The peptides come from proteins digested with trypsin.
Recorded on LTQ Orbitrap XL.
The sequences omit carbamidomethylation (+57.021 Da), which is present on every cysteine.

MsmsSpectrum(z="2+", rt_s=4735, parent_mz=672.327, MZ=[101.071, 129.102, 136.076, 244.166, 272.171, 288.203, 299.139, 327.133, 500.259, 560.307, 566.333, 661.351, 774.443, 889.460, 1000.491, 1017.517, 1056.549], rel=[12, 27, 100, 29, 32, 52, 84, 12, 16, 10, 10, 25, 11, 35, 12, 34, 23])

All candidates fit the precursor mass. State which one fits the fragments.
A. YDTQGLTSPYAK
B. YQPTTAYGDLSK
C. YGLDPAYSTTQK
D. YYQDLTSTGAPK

YYQDLTSTGAPK, candidate D.

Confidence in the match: 0.99
Interpreted peaks: 101.071 imm(Q), 129.102 y1-H2O, 136.076 imm(Y), 244.166 y2, 299.139 a2, 327.133 b2, 500.259 y10-H2O(2+), 560.307 y6, 661.351 y7, 774.443 y8, 889.460 y9, 1000.491 y10-NH3, 1017.517 y10